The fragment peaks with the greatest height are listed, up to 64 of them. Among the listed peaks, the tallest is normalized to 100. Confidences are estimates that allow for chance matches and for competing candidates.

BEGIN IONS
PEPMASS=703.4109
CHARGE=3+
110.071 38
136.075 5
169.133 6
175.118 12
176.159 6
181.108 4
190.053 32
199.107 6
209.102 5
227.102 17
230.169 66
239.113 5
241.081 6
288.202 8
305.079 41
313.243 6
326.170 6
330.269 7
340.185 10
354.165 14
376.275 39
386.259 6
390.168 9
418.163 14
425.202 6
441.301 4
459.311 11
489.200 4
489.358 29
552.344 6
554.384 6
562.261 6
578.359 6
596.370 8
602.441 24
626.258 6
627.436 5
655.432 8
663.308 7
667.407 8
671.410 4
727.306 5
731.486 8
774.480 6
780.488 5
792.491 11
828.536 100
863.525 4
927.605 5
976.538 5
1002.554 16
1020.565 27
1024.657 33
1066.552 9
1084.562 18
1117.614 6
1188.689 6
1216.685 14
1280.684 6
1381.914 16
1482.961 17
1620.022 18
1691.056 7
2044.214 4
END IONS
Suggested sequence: [+42.0106]-M[+15.9949]DLAHTK[+229.1629]PVPEILK[+229.1629]
ID confidence: 0.99
Next best: none close
Modifications: acetylation on the N-terminus, oxidation on M1, a TMT 6/10/11-plex tag on K7 and a TMT 6/10/11-plex tag on K14
Molecular formula: C90[13C]8H164N20[15N]2O26S
Explained intensity: 85%
Bond coverage: 13 of 13
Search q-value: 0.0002
Protein match: Calcium-transporting ATPase (NEMVEDRAFT_v1g160437, A7RM93)
Residues: 1-14
Residues whose order the peaks leave open: none
Interpreted peaks:
376.275 → y1 +K[+229.1629]
489.358 → y2 +L
602.441 → y3 +I
731.486 → y4 +E
828.536 → y5 +P
927.605 → y6 +V
1024.657 → y7 +P
1381.914 → y8 +K[+229.1629]
1482.961 → y9 +T
1620.022 → y10 +H
1691.056 → y11 +A
190.053 → b1 +[+42.0106]-M[+15.9949]
305.079 → b2 +D
418.163 → b3 +L
489.200 → b4 +A
626.258 → b5 +H
727.306 → b6 +T
1084.562 → b7 +K[+229.1629]
1280.684 → b9 +PV
241.081 → b2-CH4SO
354.165 → b3-CH4SO
425.202 → b4-CH4SO
562.261 → b5-CH4SO
663.308 → b6-CH4SO
1020.565 → b7-CH4SO
1066.552 → b7-H2O
1117.614 → b8-CH4SO
1216.685 → b9-CH4SO
390.168 → a3
181.108 → int(AH-CO)
199.107 → int(PE-CO)
209.102 → int(AH)
227.102 → int(PE)
239.113 → int(HT)
326.170 → int(VPE)
340.185 → int(PEI)
441.301 → int(TK[+229.1629]-H2O)
459.311 → int(TK[+229.1629])
554.384 → int(K[+229.1629]PV)
578.359 → int(HTK[+229.1629]-H2O)
596.370 → int(HTK[+229.1629])
655.432 → int(TK[+229.1629]PV)
667.407 → int(AHTK[+229.1629])
110.071 → immonium H
230.169 → whole tag

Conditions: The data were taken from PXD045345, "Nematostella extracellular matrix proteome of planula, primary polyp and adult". The sample derives from Nematostella vectensis. Recorded for this sample: material: decellularized mesoglea (extracellular matrix). Enzyme used for proteolysis: trypsin. Mass spectrometer: Q Exactive.